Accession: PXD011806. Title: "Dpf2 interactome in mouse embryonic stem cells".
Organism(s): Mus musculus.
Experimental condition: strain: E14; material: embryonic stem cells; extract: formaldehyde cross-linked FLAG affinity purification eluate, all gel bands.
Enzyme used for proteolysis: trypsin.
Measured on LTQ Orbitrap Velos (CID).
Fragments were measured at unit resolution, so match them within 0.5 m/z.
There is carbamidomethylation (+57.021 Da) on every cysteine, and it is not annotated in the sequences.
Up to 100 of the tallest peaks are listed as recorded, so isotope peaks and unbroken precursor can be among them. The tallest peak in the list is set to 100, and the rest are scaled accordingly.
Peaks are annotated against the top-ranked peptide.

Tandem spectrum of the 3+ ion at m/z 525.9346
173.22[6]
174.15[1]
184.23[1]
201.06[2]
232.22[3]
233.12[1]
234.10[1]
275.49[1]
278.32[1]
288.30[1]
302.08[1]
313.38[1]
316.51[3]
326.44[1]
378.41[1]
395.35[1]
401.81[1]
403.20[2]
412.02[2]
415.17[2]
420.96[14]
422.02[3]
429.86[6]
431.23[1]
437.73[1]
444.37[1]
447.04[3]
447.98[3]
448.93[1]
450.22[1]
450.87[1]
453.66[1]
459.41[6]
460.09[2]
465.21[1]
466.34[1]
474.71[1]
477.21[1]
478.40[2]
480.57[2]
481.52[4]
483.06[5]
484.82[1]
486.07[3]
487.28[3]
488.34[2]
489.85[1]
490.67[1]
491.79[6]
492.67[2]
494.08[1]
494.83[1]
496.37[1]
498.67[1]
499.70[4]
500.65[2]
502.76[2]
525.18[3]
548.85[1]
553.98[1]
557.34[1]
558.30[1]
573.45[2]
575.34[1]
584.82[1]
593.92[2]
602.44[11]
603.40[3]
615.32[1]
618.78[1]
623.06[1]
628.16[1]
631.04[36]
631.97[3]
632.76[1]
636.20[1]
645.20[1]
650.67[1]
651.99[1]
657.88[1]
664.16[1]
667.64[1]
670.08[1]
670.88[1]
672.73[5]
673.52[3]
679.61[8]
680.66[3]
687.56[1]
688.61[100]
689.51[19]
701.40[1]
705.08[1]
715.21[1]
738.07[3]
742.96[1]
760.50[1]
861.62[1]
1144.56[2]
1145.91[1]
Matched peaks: 232.22 (y2 +GR); 602.44 (y10²⁺); 631.04 (y11²⁺ +G); 420.96 (y11³⁺); 688.61 (y12²⁺ +D); 459.41 (y12³⁺); 738.07 (y13²⁺ +V); 679.61 (y12-H2O²⁺); 173.22 (a2)
ID: TVDGPSGKLW(diox)RDGR (likely)
Neutral mass: 1574.782 Da